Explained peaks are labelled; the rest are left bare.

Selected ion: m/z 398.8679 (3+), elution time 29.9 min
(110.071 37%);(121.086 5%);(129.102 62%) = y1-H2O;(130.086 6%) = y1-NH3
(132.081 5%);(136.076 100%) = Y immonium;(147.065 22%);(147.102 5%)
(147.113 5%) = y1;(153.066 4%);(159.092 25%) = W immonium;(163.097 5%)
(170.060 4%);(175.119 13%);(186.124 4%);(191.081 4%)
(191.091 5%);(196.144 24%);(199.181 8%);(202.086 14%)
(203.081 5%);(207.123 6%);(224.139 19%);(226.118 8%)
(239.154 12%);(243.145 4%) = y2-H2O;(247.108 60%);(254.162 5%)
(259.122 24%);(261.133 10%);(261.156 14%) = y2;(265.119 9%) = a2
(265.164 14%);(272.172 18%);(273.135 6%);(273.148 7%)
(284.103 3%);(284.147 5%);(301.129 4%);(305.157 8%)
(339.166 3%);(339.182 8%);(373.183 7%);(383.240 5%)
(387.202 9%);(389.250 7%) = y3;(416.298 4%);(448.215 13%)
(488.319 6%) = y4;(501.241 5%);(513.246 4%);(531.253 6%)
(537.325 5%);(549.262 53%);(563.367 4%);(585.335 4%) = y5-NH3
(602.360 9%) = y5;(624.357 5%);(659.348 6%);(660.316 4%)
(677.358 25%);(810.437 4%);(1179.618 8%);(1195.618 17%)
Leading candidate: EYNWNVKNK [99%]
PTMs: none; Calculated monoisotopic mass: 1193.5829 Da; Matched intensity: 30%; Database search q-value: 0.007; Taxon: Homo sapiens; Neutral mass: 1193.582 Da; Order taken from the database: E1-W4

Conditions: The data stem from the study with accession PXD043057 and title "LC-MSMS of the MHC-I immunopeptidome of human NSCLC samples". Organism of origin: Homo sapiens. Conditions of this sample: material: lung tumor tissue; clinical group: non-small cell lung carcinoma; extract: MHC class I immunoprecipitation (W6/32), eluted peptides. No protease step here; the peptides were measured undigested. The measurements were made on orbitrap.